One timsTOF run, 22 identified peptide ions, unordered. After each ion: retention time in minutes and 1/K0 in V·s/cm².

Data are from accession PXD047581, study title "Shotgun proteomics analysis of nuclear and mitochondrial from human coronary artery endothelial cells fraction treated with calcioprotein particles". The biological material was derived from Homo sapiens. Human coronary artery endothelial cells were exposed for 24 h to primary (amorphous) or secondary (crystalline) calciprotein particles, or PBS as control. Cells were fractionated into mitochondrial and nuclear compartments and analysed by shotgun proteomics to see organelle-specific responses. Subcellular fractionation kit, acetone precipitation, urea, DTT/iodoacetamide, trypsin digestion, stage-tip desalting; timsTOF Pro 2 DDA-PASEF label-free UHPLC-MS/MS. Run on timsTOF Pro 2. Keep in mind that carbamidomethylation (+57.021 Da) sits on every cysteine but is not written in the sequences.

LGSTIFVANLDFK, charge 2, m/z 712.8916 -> 1/K0 0.974, RT 44.1 min
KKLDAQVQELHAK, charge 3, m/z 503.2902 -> 1/K0 0.822, RT 8.6 min
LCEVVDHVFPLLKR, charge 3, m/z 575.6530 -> 1/K0 0.831, RT 36.2 min
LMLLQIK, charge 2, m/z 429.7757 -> 1/K0 0.797, RT 34.0 min
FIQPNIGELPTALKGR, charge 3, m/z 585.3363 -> 1/K0 0.903, RT 36.7 min
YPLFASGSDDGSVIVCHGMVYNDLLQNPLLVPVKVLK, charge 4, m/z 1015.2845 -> 1/K0 1.151, RT 51.6 min
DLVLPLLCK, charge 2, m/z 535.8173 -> 1/K0 0.840, RT 45.2 min
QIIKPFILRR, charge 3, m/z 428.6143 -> 1/K0 0.754, RT 21.0 min
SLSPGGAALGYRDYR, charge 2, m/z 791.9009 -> 1/K0 1.086, RT 19.4 min
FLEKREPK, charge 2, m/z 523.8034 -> 1/K0 0.883, RT 7.3 min
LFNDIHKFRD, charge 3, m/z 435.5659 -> 1/K0 0.745, RT 16.4 min
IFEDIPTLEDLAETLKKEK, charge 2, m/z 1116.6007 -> 1/K0 1.323, RT 48.2 min
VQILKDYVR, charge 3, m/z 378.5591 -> 1/K0 0.715, RT 18.9 min
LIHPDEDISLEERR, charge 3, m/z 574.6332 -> 1/K0 0.875, RT 19.2 min
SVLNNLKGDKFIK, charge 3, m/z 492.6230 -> 1/K0 0.830, RT 20.6 min
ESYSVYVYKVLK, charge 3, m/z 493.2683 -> 1/K0 0.812, RT 30.9 min
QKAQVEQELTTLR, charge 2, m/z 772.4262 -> 1/K0 1.023, RT 17.9 min
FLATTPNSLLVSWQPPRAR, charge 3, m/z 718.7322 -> 1/K0 0.983, RT 42.6 min
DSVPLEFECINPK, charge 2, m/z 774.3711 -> 1/K0 1.028, RT 36.4 min
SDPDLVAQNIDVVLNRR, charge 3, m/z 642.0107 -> 1/K0 0.893, RT 38.0 min
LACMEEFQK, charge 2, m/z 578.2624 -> 1/K0 0.900, RT 18.3 min
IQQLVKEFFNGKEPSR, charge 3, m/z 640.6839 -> 1/K0 0.907, RT 26.2 min